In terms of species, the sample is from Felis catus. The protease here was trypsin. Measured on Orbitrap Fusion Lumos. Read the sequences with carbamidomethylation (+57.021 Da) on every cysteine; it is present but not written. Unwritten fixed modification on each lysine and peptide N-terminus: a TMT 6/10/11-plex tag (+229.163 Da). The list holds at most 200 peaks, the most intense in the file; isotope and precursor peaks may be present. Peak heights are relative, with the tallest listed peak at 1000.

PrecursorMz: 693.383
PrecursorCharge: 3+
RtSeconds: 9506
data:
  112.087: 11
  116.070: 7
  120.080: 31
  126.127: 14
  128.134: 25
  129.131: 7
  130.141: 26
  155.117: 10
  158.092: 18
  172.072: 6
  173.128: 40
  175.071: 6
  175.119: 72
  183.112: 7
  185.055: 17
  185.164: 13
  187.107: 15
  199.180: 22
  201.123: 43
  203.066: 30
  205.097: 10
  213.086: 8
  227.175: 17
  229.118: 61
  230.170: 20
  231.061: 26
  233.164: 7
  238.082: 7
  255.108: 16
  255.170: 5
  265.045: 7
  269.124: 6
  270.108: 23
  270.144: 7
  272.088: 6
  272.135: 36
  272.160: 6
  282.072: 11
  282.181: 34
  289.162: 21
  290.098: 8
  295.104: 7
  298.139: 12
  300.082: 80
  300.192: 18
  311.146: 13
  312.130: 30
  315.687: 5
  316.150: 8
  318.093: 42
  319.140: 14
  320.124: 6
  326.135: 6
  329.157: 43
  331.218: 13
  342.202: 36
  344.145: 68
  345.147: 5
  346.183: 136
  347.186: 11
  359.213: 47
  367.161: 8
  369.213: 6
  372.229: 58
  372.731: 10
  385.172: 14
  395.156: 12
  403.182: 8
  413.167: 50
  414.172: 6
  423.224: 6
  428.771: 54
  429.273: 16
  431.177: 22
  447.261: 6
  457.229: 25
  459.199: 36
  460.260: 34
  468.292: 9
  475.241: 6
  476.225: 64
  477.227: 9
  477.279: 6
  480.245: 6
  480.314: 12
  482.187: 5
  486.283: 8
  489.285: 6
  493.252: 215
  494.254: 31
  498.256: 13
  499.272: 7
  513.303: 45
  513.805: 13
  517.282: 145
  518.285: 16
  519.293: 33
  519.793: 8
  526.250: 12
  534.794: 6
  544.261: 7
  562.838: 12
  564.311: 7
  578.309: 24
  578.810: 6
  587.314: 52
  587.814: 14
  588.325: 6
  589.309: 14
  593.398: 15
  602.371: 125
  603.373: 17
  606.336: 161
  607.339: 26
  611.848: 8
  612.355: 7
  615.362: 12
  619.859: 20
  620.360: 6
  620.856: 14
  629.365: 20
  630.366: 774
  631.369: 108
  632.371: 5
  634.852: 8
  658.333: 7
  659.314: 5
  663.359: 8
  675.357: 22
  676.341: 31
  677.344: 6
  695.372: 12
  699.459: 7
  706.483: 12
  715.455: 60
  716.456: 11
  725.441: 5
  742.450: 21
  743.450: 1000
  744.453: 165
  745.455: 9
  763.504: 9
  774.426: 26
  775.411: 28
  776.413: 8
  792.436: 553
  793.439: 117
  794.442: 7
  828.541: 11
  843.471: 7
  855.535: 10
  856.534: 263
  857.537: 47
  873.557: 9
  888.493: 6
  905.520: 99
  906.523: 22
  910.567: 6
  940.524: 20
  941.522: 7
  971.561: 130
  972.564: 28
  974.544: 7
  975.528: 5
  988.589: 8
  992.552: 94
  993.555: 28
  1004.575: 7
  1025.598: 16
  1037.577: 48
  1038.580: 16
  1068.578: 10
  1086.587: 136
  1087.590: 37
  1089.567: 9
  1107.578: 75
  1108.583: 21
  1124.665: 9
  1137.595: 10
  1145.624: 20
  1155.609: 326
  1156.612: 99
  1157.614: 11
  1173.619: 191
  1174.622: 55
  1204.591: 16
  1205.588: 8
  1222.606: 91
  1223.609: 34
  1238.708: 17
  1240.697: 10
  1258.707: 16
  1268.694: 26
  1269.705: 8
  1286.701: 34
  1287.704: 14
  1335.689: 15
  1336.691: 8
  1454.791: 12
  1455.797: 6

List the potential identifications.
ETGLLLDDSLVSLFGNR
Match probability: 99%

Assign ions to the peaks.
- y1, 175.119
- y2, 289.162
- y3, 346.183
- y4, 493.252
- y5, 606.336
- y7, 792.436
- y8, 905.520
- y9, 992.552
- y10, 1107.578
- y11, 1222.606
- y12, 1335.689
- b1, 359.213
- b2, 460.260
- b3, 517.282
- b4, 630.366
- b5, 743.450
- b6, 856.534
- b7, 971.561
- b8, 1086.587
- b9, 1173.619
- b10, 1286.701
- y1-NH3, 158.092
- y2-NH3, 272.135
- y3-NH3, 329.157
- y4-H2O, 475.241
- y4-NH3, 476.225
- y5-NH3, 589.309
- y6-H2O, 675.357
- y6-NH3, 676.341
- y7-H2O, 774.426
- y7-NH3, 775.411
- y8-NH3, 888.493
- y9-H2O, 974.544
- y9-NH3, 975.528
- y10-H2O, 1089.567
- y11-H2O, 1204.591
- b3-H2O, 499.272
- b5-H2O, 725.441
- b8-H2O, 1068.578
- b9-H2O, 1155.609
- b10-H2O, 1268.694
- b12-H2O, 1454.791
- a1, 331.218
- a3, 489.285
- a4, 602.371
- a5, 715.455
- a6, 828.541
- a9, 1145.624
- a10, 1258.707
- int(GN), 172.072
- int(SL-CO), 173.128
- int(DS-CO), 175.071
- int(SL-H2O), 183.112
- int(DS-H2O), 185.055
- int(VS), 187.107
- int(LL-CO), 199.180
- int(SL), 201.123
- int(DS), 203.066
- int(FG), 205.097
- int(LL), 227.175
- int(LD), 229.118
- int(DD), 231.061
- int(TGL), 272.160
- int(SLV-H2O), 282.181
- int(DSL-H2O), 298.139
- int(DDS-H2O), 300.082
- int(SLV), 300.192
- int(DSL), 316.150
- int(DDS), 318.093
- int(FGN), 319.140
- int(LLD), 342.202
- int(LDD), 344.145
- int(LDDS), 431.177
- int(VSLF), 447.261
- int(LLDD), 457.229
- immonium R-NH3, 112.087
- immonium F, 120.080
- tag ion, 230.170
- tag reporter, 126.127
- tag reporter, 128.134
- tag reporter, 129.131
- tag reporter, 130.141
- int(LDD) isotope, 345.147
- y3 isotope, 347.186
- y4-NH3 isotope, 477.227
- y4 isotope, 494.254
- b3 isotope, 518.285
- a4 isotope, 603.373
- y5 isotope, 607.339
- b4 isotope, 631.369
- b4 2nd isotope, 632.371
- y6-NH3 isotope, 677.344
- a5 isotope, 716.456
- b5 isotope, 744.453
- b5 2nd isotope, 745.455
- y7-NH3 isotope, 776.413
- y7 isotope, 793.439
- y7 2nd isotope, 794.442
- b6 isotope, 857.537
- y8 isotope, 906.523
- b7 isotope, 972.564
- y9 isotope, 993.555
- b8 isotope, 1087.590
- y10 isotope, 1108.583
- b9-H2O isotope, 1156.612
- b9-H2O 2nd isotope, 1157.614
- b9 isotope, 1174.622
- y11-H2O isotope, 1205.588
- y11 isotope, 1223.609
- b10-H2O isotope, 1269.705
- b10 isotope, 1287.704
- y12 isotope, 1336.691
- b12-H2O isotope, 1455.797

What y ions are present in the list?
y1, y2, y3, y4, y5, y7, y8, y9, y10, y11 and y12.

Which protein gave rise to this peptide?
Peroxiredoxin-5 (A0ABI7YRC6), residues 106 to 122.

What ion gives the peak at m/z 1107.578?
You are looking at y10 at m/z 1107.578, which corresponds to the last 10 residues (DSLVSLFGNR), charge 1+.

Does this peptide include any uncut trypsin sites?
The peptide contains none.